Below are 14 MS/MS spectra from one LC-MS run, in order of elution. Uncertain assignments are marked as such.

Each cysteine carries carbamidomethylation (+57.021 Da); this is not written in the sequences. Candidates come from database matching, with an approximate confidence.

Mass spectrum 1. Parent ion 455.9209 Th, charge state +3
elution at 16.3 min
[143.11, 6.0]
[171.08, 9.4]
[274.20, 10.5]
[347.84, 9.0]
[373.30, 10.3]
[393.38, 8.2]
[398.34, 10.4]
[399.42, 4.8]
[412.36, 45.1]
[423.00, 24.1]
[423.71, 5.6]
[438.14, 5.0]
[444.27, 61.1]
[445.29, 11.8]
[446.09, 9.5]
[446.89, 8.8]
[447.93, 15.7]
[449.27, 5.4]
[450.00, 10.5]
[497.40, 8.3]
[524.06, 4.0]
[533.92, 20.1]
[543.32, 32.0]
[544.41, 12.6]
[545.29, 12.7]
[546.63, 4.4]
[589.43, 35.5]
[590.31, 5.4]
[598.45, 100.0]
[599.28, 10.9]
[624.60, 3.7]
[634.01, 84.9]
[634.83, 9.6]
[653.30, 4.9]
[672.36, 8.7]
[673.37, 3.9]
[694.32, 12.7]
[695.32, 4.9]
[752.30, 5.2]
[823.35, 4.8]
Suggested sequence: VAEKEHEVAVVR
Match confidence: 99%
Competing matches: none in contention
Modifications: none; Elemental formula: C59H100N18O19; Share of listed intensity explained: 80%; Order not shown by the fragments: K4-H6, V11-R12
What each peak is:
mz,ion
274.20,y_2
373.30,y_3
444.27,y_4
543.32,y_5
672.36,y_6
533.92,y_9++
598.45,y_10++
634.01,y_11++
423.00,y_11+++
171.08,b_2
694.32,b_6
347.84,b_6++
823.35,b_7
412.36,b_7++
497.40,b_9++
546.63,b_10++
589.43,y_10-H2O++
143.11,a_2
450.00,prec-H2O+++
445.29,y_4 isotope
544.41,y_5 isotope
673.37,y_6 isotope
695.32,b_6 isotope

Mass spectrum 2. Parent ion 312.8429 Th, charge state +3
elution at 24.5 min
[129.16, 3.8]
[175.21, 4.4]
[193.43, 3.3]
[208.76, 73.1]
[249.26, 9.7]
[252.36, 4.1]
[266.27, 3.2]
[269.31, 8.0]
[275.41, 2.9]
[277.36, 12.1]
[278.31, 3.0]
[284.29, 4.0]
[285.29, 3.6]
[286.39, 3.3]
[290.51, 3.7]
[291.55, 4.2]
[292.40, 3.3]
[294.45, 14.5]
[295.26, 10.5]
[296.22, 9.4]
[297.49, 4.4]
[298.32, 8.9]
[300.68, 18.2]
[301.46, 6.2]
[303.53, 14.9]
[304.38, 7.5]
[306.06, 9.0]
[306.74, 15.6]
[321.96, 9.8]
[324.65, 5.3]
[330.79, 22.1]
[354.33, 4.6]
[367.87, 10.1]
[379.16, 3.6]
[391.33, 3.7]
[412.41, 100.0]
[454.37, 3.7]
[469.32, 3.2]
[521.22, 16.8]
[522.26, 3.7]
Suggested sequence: IYEDIKR
Match confidence: 99%
Competing matches: none in contention
Modifications: none; Elemental formula: C42H69N11O13; Share of listed intensity explained: 59%; Order not shown by the fragments: none
What each peak is:
mz,ion
175.21,y_1
303.53,y_2
208.76,y_3++
266.27,y_4++
330.79,y_5++
412.41,y_6++
277.36,b_2
521.22,b_4
321.96,y_5-H2O++
249.26,a_2
522.26,b_4 isotope

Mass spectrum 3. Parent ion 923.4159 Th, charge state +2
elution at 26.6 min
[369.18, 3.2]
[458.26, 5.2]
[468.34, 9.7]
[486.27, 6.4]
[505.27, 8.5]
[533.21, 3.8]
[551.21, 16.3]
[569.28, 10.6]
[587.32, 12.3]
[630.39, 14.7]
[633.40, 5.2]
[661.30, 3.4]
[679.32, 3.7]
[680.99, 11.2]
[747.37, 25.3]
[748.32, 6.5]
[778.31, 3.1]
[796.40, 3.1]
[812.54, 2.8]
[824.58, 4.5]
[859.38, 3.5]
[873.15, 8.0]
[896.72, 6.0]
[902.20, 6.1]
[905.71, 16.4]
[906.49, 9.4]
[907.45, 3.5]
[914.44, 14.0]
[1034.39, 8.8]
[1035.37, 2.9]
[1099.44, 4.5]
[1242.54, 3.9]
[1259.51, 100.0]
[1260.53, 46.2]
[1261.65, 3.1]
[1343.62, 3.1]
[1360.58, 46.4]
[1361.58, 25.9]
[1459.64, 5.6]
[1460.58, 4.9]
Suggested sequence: TPSTVTPQDGDNQENSR
Match confidence: 99%
Competing matches: none in contention
Modifications: none; Elemental formula: C72H116N24O33; Share of listed intensity explained: 83%; Order not shown by the fragments: S3-T4, P7-Q8, D9-D11, E14-R17
What each peak is:
mz,ion
505.27,y_4
633.40,y_5
747.37,y_6
1034.39,y_9
1259.51,y_11
630.39,y_11++
1360.58,y_12
680.99,y_12++
1459.64,y_13
824.58,y_15++
873.15,y_16++
486.27,b_5
587.32,b_6
812.54,b_8
1099.44,b_11
1242.54,y_11-NH3
1343.62,y_12-NH3
369.18,b_4-H2O
468.34,b_5-H2O
569.28,b_6-H2O
458.26,a_5
914.44,prec-H2O++
748.32,y_6 isotope
1035.37,y_9 isotope
1260.53,y_11 isotope
1361.58,y_12 isotope
1460.58,y_13 isotope

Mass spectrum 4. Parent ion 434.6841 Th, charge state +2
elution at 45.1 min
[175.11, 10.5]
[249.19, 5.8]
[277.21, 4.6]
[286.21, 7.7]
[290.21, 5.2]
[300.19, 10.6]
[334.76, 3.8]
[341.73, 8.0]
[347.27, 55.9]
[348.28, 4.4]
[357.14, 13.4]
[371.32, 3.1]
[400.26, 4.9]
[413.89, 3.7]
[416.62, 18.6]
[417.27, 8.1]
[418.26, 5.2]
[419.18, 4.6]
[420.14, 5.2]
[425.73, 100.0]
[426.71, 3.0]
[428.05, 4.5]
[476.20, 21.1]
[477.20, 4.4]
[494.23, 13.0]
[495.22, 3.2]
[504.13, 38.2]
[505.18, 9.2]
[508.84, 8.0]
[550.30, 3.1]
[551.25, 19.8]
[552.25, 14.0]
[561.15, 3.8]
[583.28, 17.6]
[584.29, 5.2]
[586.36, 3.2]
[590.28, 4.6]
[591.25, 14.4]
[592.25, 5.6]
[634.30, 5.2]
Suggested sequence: EGMGFGDR
Match confidence: 99%
Competing matches: none in contention
Modifications: none; Elemental formula: C35H53N11O13S; Share of listed intensity explained: 63%; Order not shown by the fragments: E1-G2, G6-D7
What each peak is:
mz,ion
175.11,y_1
347.27,y_3
494.23,y_4
551.25,y_5
341.73,y_6++
476.20,y_4-H2O
300.19,b_3-H2O
357.14,b_4-H2O
504.13,b_5-H2O
561.15,b_6-H2O
425.73,prec-H2O++
495.22,y_4 isotope
505.18,b_5-H2O isotope

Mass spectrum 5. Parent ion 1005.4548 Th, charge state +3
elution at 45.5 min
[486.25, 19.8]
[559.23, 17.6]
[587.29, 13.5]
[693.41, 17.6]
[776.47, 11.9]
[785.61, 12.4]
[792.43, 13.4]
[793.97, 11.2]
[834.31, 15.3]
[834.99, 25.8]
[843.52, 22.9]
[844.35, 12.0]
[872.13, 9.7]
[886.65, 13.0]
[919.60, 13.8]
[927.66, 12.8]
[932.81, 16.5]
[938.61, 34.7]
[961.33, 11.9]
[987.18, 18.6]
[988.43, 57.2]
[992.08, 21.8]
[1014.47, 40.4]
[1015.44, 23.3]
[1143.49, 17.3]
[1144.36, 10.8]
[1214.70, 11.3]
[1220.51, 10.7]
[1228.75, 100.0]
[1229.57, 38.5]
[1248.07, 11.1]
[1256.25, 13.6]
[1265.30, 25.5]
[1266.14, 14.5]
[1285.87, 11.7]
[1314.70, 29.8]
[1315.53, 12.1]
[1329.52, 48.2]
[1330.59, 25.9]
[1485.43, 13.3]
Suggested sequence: NSGQGDPNQQTDKDTVGEEPSNETPIEK
Match confidence: 90%
Competing matches: none in contention
Modifications: none; Elemental formula: C121H192N36O54; Share of listed intensity explained: 61%; Order not shown by the fragments: N1-S2, P7-T15, P20-E23, P25-K28
What each peak is:
mz,ion
486.25,y_4
587.29,y_5
1014.47,y_9
1143.49,y_10
1329.52,y_12
1228.75,y_22++
1285.87,y_23++
1314.70,y_24++
919.60,y_25+++
938.61,y_26+++
559.23,b_6
793.97,b_15++
843.52,b_16++
872.13,b_17++
1214.70,b_23++
1265.30,b_24++
834.31,b_16-H2O++
992.08,b_19-H2O++
1015.44,y_9 isotope
1144.36,y_10 isotope
1330.59,y_12 isotope

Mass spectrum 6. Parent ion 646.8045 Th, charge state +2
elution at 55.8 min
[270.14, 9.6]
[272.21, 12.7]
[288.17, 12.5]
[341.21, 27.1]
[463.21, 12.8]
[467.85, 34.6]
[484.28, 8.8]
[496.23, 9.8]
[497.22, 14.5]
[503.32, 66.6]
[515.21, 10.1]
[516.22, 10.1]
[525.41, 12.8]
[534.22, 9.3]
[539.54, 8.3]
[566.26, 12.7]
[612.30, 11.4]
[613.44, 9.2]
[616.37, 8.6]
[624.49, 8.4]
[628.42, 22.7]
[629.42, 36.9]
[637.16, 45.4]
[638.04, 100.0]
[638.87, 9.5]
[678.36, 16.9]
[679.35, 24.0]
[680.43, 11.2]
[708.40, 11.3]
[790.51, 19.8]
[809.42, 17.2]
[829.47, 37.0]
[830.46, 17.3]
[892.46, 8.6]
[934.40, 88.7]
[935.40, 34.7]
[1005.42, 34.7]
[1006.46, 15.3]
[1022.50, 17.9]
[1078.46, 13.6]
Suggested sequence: WTAPEAANYNR
Match confidence: 99%
Competing matches: none in contention
Modifications: none; Elemental formula: C57H81N17O18; Share of listed intensity explained: 55%; Order not shown by the fragments: W1-T2, P4-E5, N8-R11
What each peak is:
mz,ion
566.26,y_4
637.16,y_5
708.40,y_6
934.40,y_8
467.85,y_8++
1005.42,y_9
503.32,y_9++
288.17,b_2
270.14,b_2-H2O
341.21,b_3-H2O
638.04,prec-H2O++
935.40,y_8 isotope
1006.46,y_9 isotope

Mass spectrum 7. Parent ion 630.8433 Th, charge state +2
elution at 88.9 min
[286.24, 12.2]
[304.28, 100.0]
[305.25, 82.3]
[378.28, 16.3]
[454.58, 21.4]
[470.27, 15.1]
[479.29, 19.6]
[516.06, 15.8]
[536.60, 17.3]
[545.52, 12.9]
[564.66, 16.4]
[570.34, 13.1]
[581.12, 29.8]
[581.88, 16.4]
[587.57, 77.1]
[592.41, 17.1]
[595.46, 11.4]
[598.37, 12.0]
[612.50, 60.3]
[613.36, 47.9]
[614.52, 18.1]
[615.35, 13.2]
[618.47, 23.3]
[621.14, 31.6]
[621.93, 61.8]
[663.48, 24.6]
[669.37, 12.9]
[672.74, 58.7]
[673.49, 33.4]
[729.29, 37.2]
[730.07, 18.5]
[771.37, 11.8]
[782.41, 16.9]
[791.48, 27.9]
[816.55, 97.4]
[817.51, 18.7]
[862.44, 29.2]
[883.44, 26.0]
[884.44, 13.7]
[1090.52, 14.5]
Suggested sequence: AVDLAQALTGSSK
Match confidence: 99%
Competing matches: none in contention
Modifications: none; Elemental formula: C53H93N15O20; Share of listed intensity explained: 28%; Order not shown by the fragments: G10-K13
What each peak is:
mz,ion
378.28,y_4
479.29,y_5
592.41,y_6
663.48,y_7
791.48,y_8
862.44,y_9
1090.52,y_11
595.46,y_12++
286.24,b_3
470.27,b_5
598.37,b_6
669.37,b_7
782.41,b_8
883.44,b_9
621.93,prec-H2O++
884.44,b_9 isotope

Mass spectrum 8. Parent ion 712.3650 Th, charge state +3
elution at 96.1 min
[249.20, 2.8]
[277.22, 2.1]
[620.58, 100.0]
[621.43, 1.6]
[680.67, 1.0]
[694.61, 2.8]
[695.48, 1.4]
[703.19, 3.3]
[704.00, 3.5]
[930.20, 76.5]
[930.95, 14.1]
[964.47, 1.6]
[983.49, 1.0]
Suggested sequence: YIPCSELGVYNPLKPQEK
Match confidence: 60%
Competing matches: none in contention
What each peak is:
mz,ion
930.20,y_16++
620.58,y_16+++
277.22,b_2
930.95,b_16++
249.20,a_2

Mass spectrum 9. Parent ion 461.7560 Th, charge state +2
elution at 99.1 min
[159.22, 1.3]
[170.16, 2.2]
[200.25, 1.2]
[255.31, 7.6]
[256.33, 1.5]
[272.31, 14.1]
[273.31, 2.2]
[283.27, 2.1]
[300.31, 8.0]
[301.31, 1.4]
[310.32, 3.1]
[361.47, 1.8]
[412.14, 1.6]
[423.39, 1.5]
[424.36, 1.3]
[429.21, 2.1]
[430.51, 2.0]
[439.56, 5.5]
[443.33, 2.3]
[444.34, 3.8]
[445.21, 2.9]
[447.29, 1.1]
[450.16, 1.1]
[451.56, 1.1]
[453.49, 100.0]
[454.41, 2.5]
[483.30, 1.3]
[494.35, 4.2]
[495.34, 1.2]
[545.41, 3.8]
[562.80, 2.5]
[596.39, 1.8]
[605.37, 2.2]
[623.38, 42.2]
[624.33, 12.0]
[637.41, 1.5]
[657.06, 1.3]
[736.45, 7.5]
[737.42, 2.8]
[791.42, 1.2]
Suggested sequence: WLEALYK
Match confidence: 99%
Competing matches: none in contention
Modifications: none; Elemental formula: C46H67N9O11; Share of listed intensity explained: 38%; Order not shown by the fragments: A4-L5, Y6-K7
What each peak is:
mz,ion
310.32,y_2
494.35,y_4
623.38,y_5
736.45,y_6
300.31,b_2
429.21,b_3
605.37,y_5-H2O
272.31,a_2
495.34,y_4 isotope
624.33,y_5 isotope
737.42,y_6 isotope

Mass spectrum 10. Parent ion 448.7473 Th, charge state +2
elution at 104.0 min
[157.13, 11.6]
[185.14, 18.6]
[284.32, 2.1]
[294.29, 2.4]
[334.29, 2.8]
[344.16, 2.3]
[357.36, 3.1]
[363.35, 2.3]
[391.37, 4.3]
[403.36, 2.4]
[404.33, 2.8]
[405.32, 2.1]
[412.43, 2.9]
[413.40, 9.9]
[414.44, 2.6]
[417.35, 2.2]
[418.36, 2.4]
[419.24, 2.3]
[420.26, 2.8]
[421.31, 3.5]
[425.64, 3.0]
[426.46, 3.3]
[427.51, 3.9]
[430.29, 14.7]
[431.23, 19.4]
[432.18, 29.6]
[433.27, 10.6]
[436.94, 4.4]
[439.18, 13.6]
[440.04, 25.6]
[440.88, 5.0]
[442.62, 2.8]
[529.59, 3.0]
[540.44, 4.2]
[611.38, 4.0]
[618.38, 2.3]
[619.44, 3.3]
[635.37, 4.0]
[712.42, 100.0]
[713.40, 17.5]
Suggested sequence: ALGDFVFK
Match confidence: 50%
Competing matches: AIGDFVFK (50%)
What each peak is (top candidate):
mz,ion
294.29,y_2
540.44,y_4
712.42,y_6
413.40,y_7++
185.14,b_2
357.36,b_4
157.13,a_2
440.04,prec-H2O++
713.40,y_6 isotope

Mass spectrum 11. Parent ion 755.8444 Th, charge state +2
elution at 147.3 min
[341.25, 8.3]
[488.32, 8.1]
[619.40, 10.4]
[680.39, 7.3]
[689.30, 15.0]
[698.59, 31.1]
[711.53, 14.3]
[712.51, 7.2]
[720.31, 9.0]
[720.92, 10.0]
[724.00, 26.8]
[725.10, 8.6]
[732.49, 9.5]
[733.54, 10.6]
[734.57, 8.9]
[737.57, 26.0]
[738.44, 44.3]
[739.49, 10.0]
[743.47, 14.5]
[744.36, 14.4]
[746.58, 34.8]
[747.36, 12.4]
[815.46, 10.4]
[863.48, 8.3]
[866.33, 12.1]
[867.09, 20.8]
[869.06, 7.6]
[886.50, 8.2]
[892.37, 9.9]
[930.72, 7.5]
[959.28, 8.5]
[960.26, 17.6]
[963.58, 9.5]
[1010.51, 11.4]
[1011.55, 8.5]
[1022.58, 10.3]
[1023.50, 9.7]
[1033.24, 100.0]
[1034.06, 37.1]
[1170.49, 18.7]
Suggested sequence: DPGACM(+15.99)MLMELVK
Match confidence: 90%
Competing matches: DPGACMM(+15.99)LMELVK (5%)
Modifications: oxidation on M6; Elemental formula: C62H107N15O20S4; Share of listed intensity explained: 24%; Order not shown by the fragments: P2-A4, E10-K13
What each peak is (top candidate):
mz,ion
488.32,y_4
619.40,y_5
732.49,y_6
863.48,y_7
1010.51,y_8
1170.49,y_9
698.59,y_12++
892.37,b_8
341.25,b_4 or y_3-H2O
746.58,prec-H2O++
1011.55,y_8 isotope

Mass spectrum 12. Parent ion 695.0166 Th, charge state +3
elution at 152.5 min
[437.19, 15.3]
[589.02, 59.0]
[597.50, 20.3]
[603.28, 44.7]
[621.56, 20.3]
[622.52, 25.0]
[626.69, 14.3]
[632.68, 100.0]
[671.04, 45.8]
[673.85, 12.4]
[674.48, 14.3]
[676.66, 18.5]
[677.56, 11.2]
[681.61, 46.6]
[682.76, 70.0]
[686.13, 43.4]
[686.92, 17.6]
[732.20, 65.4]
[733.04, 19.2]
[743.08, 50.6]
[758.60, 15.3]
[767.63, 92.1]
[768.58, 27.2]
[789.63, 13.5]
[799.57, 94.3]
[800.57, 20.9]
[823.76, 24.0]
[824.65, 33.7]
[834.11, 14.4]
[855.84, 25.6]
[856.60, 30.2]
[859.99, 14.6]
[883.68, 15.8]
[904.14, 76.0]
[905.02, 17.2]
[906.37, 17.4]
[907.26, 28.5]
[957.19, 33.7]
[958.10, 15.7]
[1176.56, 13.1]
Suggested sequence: FECLATGKPPPEYLWFK
Match confidence: 90%
Competing matches: none in contention
Modifications: only the fixed ones; Elemental formula: C101H143N21O25S; Share of listed intensity explained: 36%; Order not shown by the fragments: F1-E2, G7-K8, P9-K17
What each peak is:
mz,ion
1176.56,y_9
589.02,y_9++
681.61,y_11++
732.20,y_12++
767.63,y_13++
823.76,y_14++
904.14,y_15++
437.19,b_3
907.26,b_8
758.60,y_13-H2O++
603.28,y_15+++ or b_5-H2O

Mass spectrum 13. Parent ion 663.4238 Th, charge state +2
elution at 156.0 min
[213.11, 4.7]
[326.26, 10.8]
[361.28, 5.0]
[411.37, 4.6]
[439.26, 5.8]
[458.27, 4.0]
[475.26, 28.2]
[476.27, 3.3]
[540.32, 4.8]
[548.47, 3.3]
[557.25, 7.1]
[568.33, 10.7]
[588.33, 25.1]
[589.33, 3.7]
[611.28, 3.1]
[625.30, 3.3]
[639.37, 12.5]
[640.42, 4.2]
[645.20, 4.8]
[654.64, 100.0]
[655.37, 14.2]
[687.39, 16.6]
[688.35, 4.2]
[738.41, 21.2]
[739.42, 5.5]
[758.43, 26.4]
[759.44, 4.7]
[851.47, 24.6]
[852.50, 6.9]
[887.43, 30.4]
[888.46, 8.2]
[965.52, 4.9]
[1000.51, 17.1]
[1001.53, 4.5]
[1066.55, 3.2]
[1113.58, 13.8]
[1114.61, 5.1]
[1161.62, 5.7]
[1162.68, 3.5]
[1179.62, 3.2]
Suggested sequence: VLLLEAVINTIK
Match confidence: 99%
Competing matches: none in contention
Modifications: none; Elemental formula: C62H112N14O17; Share of listed intensity explained: 97%; Order not shown by the fragments: V1-L2
What each peak is:
mz,ion
361.28,y_3
475.26,y_4
588.33,y_5
687.39,y_6
758.43,y_7
887.43,y_8
1000.51,y_9
1113.58,y_10
557.25,y_10++
213.11,b_2
326.26,b_3
439.26,b_4
568.33,b_5
639.37,b_6
738.41,b_7
851.47,b_8
965.52,b_9
1066.55,b_10
1179.62,b_11
458.27,y_4-NH3
1161.62,b_11-H2O
411.37,a_4
540.32,a_5
611.28,a_6
654.64,prec-H2O++
655.37,prec-NH3++
476.27,y_4 isotope
589.33,y_5 isotope
640.42,b_6 isotope
688.35,y_6 isotope
739.42,b_7 isotope
759.44,y_7 isotope
852.50,b_8 isotope
888.46,y_8 isotope
1001.53,y_9 isotope
1114.61,y_10 isotope

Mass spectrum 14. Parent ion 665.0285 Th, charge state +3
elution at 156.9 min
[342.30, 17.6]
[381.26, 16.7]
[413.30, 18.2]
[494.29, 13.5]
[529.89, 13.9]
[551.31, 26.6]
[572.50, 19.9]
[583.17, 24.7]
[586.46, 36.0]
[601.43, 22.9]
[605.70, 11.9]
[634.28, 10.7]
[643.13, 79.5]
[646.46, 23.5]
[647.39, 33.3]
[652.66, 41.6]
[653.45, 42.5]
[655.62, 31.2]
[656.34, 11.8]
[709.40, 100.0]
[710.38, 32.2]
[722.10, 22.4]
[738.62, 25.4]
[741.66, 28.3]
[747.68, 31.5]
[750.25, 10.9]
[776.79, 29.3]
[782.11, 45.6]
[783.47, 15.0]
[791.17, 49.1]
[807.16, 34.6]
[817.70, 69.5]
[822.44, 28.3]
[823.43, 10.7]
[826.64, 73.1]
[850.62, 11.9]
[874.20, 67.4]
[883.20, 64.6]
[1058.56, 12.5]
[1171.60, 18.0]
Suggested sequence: DLLASGILQM(+15.99)ILGTGISM(+15.99)K
Match confidence: 99%
Competing matches: none in contention
Modifications: oxidation on M10 and oxidation on M18; Elemental formula: C86H153N21O28S2; Share of listed intensity explained: 64%; Order not shown by the fragments: D1-L2, G6-L8, Q9-M10, G13-T14, M18-K19
What each peak is:
mz,ion
381.26,y_3
494.29,y_4
551.31,y_5
709.40,y_7
822.44,y_8
605.70,y_11++
747.68,y_14++
791.17,y_15++
826.64,y_16++
883.20,y_17++
342.30,b_3
413.30,b_4
783.47,b_8
1058.56,b_10
529.89,b_10++
1171.60,b_11
586.46,b_11++
643.13,b_12++
722.10,b_14++
750.25,b_15++
807.16,b_16++
850.62,b_17++
738.62,y_14-H2O++
741.66,b_15-H2O++
634.28,y_6-H2O or b_12-H2O++
710.38,y_7 isotope
823.43,y_8 isotope

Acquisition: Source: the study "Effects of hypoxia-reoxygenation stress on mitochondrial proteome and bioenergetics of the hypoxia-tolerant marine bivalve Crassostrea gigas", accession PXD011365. Source organism: Magallana gigas. Sample conditions: material: gill mitochondria; extract: phosphoprotein-enriched mitochondrial proteins. Enzyme: trypsin. Fragment ions were generated by CID. Fragment tolerance: 0.5 m/z.